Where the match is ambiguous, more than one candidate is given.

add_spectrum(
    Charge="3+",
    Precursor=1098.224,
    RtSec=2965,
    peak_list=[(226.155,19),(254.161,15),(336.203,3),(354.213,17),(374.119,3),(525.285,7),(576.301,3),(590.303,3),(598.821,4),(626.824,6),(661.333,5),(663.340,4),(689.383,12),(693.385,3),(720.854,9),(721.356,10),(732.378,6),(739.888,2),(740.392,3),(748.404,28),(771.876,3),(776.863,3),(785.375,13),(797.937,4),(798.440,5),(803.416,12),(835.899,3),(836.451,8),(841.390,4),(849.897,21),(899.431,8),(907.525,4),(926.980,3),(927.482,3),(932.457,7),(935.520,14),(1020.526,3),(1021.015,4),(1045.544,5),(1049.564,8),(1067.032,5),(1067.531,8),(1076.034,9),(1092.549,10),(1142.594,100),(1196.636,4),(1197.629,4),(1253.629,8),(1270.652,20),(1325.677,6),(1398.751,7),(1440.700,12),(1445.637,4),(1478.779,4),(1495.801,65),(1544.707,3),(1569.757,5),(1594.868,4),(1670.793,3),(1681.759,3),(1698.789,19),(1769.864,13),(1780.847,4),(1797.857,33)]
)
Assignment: RPHNAIFVNFEDEEVPKQPLEAAAQTWR
Assignment confidence: high
Modified residues: none | Molecular formula: C148H222N42O44 | Calculated monoisotopic mass: 3291.6425 Da | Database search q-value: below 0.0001 | Protein: General transcription factor 3C polypeptide 5 (GTF3C5, Q9Y5Q8) | Location: 212-239 | Organism: Homo sapiens | Observed mass: 3291.650 Da | Order not shown by the fragments: R1-P2, H3-A5, Q25-R28
Ions assigned:
mz,ion
590.303,y4
732.378,y6 +AA
803.416,y7 +A
932.457,y8 +E
1045.544,y9 +L
1142.594,y10 +P
1270.652,y11 +Q
1398.751,y12 +K
1495.801,y13 +P
748.404,y13++
1594.868,y14 +V
797.937,y14++
926.980,y16++ +EE
254.161,b2 +RP
576.301,b5 +HNA
689.383,b6 +I
836.451,b7 +F
935.520,b8 +V
1049.564,b9 +N
525.285,b9++
1196.636,b10 +F
598.821,b10++
1325.677,b11 +E
663.340,b11++
1440.700,b12 +D
720.854,b12++
1569.757,b13 +E
785.375,b13++
1698.789,b14 +E
849.897,b14++
1797.857,b15 +V
899.431,b15++
1076.034,b18++ +PKQ
1253.629,y11-NH3
626.824,y11-H2O++
1478.779,y13-NH3
739.888,y13-NH3++
776.863,b13-NH3++
1681.759,b14-NH3
841.390,b14-NH3++
1067.032,b18-H2O++
907.525,a8
1670.793,a14
1769.864,a15
1092.549,precursor-NH3+++
226.155,internal PK
354.213,internal PKQ
374.119,internal EDE
721.356,b12++ isotope
740.392,y13-NH3++ isotope
798.440,y14++ isotope
927.482,y16++ isotope
1067.531,b18-H2O++ isotope
1197.629,b10 isotope

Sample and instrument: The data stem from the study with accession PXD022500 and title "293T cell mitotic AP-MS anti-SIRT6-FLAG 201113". The sample under study is from Homo sapiens. Recorded for this sample: strain: HEK293T; material: cells; treatment: paclitaxel (mitotic arrest); time: mitosis; medium: DMEM with 10% fetal bovine serum; extract: anti-FLAG immunoprecipitation, in-gel digest. Proteins were proteolysed with trypsin. Measured on Q Exactive HF (HCD).